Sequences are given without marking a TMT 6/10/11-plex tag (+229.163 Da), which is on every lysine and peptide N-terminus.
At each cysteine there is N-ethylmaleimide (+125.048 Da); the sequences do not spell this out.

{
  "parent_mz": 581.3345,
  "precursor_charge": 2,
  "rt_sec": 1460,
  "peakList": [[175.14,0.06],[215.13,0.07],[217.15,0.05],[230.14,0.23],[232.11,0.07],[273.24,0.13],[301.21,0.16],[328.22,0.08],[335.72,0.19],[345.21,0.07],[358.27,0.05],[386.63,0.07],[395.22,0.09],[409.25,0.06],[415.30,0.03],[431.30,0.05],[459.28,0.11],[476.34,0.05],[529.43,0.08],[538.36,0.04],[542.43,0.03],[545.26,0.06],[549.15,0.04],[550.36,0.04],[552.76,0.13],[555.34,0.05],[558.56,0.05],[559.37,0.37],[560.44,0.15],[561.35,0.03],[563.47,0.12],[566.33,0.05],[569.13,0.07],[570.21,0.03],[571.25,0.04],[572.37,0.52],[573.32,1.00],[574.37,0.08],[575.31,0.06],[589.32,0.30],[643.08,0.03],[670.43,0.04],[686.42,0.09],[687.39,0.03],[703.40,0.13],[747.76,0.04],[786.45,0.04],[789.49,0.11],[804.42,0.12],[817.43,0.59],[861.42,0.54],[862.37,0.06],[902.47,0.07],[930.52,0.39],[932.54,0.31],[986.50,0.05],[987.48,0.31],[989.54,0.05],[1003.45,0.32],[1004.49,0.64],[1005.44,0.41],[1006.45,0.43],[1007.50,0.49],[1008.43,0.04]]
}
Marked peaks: y1 +R (175.14), y2 +G (232.11), y3 +I (345.21), y5 +PF (589.32), y6 +N (703.40), y7 +T (804.42), y8 +G (861.42), b1 +A (301.21), b2 +G (358.27), b3 +T (459.28), b4 +N (573.32), b5 +P (670.43), b6 +F (817.43), b7 +I (930.52), b8 +G (987.48), y2-NH3 (215.13), y3-NH3 (328.22), y6-NH3 (686.42), y7-H2O (786.45), b4-H2O (555.34), a1 (273.24), prec-H2O 2+ (572.37), b4 isotope (574.37), y6-NH3 isotope (687.39), y8 isotope (862.37)
Proposed peptide: AGTNPFIGR (confidence 99%)
Modified residues: only the fixed ones
Chemical formula: C49[13C]4H85N14[15N]O14
Mass error: +3.4 ppm
Intensity explained: 49%
Bonds covered: 8 of 8
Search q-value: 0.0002
Organism: Mus musculus
Neutral mass: 1160.654 Da
Stretches of unproven order: none

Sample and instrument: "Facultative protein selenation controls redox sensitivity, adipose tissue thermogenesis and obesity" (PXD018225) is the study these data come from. The sample material stems from Mus musculus. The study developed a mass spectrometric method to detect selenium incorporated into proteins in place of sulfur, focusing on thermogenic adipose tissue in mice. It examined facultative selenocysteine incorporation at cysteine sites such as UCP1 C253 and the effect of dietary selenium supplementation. Cleavage enzyme: trypsin. These are CID spectra acquired on LTQ Orbitrap Velos. Expect fragment mass errors of up to 0.5 m/z.